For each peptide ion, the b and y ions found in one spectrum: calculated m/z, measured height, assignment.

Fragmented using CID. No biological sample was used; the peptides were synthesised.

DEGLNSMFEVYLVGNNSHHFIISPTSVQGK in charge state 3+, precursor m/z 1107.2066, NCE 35
415.182/20 [b(4)],518.293/30 [y(5)],529.225/30 [b(5)],588.835/10 [y(11) 2+],616.257/30 [b(6)],
657.364/20 [y(12) 2+],716.394/90 [y(7)],725.894/20 [y(13) 2+],747.298/30 [b(7)],769.410/30 [y(14) 2+],
803.426/190 [y(8)],826.431/30 [y(15) 2+],883.453/100 [y(16) 2+],894.366/40 [b(8)],911.963/1000 [y(17) 2+],
916.510/120 [y(9)],961.498/390 [y(18) 2+],1003.949/10 [b(18) 2+],1018.040/480 [y(19) 2+],1023.409/50 [b(9)],
1029.594/100 [y(10)],1072.479/100 [b(19) 2+],1099.571/50 [y(20) 2+],1122.477/50 [b(10)],1146.013/60 [b(20) 2+],
1149.105/320 [y(21) 2+],1176.662/60 [y(11)],1202.555/90 [b(21) 2+],1213.627/380 [y(22) 2+],1259.097/120 [b(22) 2+],
1285.541/70 [b(11)],1287.161/860 [y(23) 2+],1302.613/40 [b(23) 2+],1313.721/50 [y(12)],1352.681/370 [y(24) 2+],
1396.197/200 [y(25) 2+],1398.625/60 [b(12)],1445.179/150 [b(26) 2+],1450.780/20 [y(13)],1453.219/820 [y(26) 2+],
1494.714/30 [b(27) 2+],1497.693/90 [b(13)],1509.761/30 [y(27) 2+],1538.271/160 [y(28) 2+],1558.743/60 [b(28) 2+],
1587.253/20 [b(29) 2+],1822.919/10 [y(17)]

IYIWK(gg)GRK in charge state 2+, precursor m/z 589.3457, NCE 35
277.155/410 [b(2)],303.214/20 [y(2)],360.235/220 [y(3)],390.239/90 [b(3)],394.730/240 [y(5) 2+],
451.272/1000 [y(6) 2+],516.293/60 [b(7) 2+],532.804/730 [y(7) 2+],576.318/40 [b(4)],602.373/350 [y(4)],
788.453/810 [y(5)],818.456/70 [b(5)],875.477/10 [b(6)],901.537/550 [y(6)],1031.578/80 [b(7)],
1064.600/40 [y(7)]

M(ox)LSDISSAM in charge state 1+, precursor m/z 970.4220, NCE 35
308.127/10 [y(3)],348.159/20 [b(3)],395.159/30 [y(4)],463.186/180 [b(4)],508.244/60 [y(5)],
576.270/590 [b(5)],623.271/140 [y(6)],663.302/190 [b(6)],710.303/200 [y(7)],750.334/210 [b(7)],
821.371/1000 [b(8)],823.387/20 [y(8)]

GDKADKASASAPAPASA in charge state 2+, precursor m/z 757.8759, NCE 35
248.124/20 [y(3)],372.188/30 [b(4)],416.214/560 [y(5)],487.215/160 [b(5)],513.267/30 [y(6)],
514.772/20 [y(12) 2+],550.273/80 [b(12) 2+],572.286/20 [y(13) 2+],584.304/720 [y(7)],585.791/120 [b(13) 2+],
615.310/140 [b(6)],634.318/250 [b(14) 2+],669.836/60 [b(15) 2+],671.336/220 [y(8)],686.347/50 [b(7)],
713.352/700 [b(16) 2+],729.365/190 [y(16) 2+],742.373/100 [y(9)],773.379/120 [b(8)],900.442/80 [y(11)],
931.448/1000 [b(10)],1002.485/40 [b(11)],1028.537/140 [y(12)],1099.538/980 [b(12)],1143.564/60 [y(13)],
1170.575/20 [b(13)],1214.601/60 [y(14)],1267.628/20 [b(14)]

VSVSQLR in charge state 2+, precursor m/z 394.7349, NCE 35
175.119/60 [y(1)],187.108/370 [b(2)],286.176/50 [b(3)],288.203/100 [y(2)],301.685/150 [y(5) 2+],
345.201/30 [y(6) 2+],373.208/60 [b(4)],416.262/100 [y(3)],501.267/50 [b(5)],503.294/560 [y(4)],
602.362/1000 [y(5)],614.351/20 [b(6)],689.394/210 [y(6)]

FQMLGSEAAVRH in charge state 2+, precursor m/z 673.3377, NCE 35
276.134/420 [b(2)],312.178/210 [y(2)],385.201/40 [y(7) 2+],407.175/320 [b(3)],411.246/130 [y(3)],
413.712/70 [y(8) 2+],470.254/90 [y(9) 2+],482.283/150 [y(4)],520.259/150 [b(4)],535.774/410 [y(10) 2+],
553.320/280 [y(5)],577.280/110 [b(5)],595.803/100 [b(11) 2+],599.803/140 [y(11) 2+],664.312/750 [b(6)],
682.363/150 [y(6)],769.395/240 [y(7)],793.355/80 [b(7)],826.417/1000 [y(8)],864.392/50 [b(8)],
935.429/80 [b(9)],939.501/530 [y(9)],1034.498/80 [b(10)],1070.541/680 [y(10)],1190.599/680 [b(11)]

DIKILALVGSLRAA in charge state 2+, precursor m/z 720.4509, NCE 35
229.118/11 [b(2)],317.193/102 [y(3)],337.203/11 [y(7) 2+],357.213/57 [b(3)],393.745/34 [y(8) 2+],
429.264/23 [y(9) 2+],430.277/102 [y(4)],462.300/23 [b(9) 2+],470.297/307 [b(4)],485.806/23 [y(10) 2+],
505.816/23 [b(10) 2+],517.309/295 [y(5)],542.348/45 [y(11) 2+],562.358/80 [b(11) 2+],574.331/1000 [y(6)],
583.381/386 [b(5)],606.395/466 [y(12) 2+],640.408/807 [b(12) 2+],654.419/330 [b(6)],662.937/557 [y(13) 2+],
673.399/477 [y(7)],675.927/295 [b(13) 2+],767.503/216 [b(7)],786.483/477 [y(8)],857.520/648 [y(9)],
866.571/398 [b(8)],923.592/159 [b(9)],970.604/830 [y(10)],1010.624/80 [b(10)],1083.688/364 [y(11)],
1123.708/68 [b(11)],1211.783/23 [y(12)]

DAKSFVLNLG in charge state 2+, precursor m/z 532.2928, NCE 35
187.071/20 [b(2)],189.123/30 [y(2)],303.166/60 [y(3)],315.166/30 [b(3)],381.213/10 [b(7) 2+],
402.198/10 [b(4)],416.250/120 [y(4)],438.235/110 [b(8) 2+],439.261/30 [y(8) 2+],474.779/30 [y(9) 2+],
494.777/1000 [b(9) 2+],515.319/340 [y(5)],549.267/40 [b(5)],648.335/170 [b(6)],662.387/20 [y(6)],
749.419/40 [y(7)],761.419/140 [b(7)],875.462/190 [b(8)],877.514/20 [y(8)]

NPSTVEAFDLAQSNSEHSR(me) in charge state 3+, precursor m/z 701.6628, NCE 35
212.103/30 [b(2)],276.167/20 [y(2)],299.135/10 [b(3)],400.183/30 [b(4)],413.226/20 [y(3)],
415.691/40 [y(7) 2+],479.720/20 [y(8) 2+],499.251/40 [b(5)],515.239/60 [y(9) 2+],542.268/20 [y(4)],
571.781/80 [y(10) 2+],628.294/50 [b(6)],629.300/150 [y(5)],738.347/320 [y(13) 2+],743.343/50 [y(6)],
802.869/1000 [y(14) 2+],830.375/90 [y(7)],846.399/50 [b(8)],852.403/590 [y(15) 2+],902.927/780 [y(16) 2+],
914.411/20 [b(17) 2+],946.443/400 [y(17) 2+],957.927/10 [b(18) 2+],958.434/60 [y(8)],961.426/30 [b(9)],
994.969/20 [y(18) 2+],1029.471/20 [y(9)],1074.510/10 [b(10)],1142.555/10 [y(10)]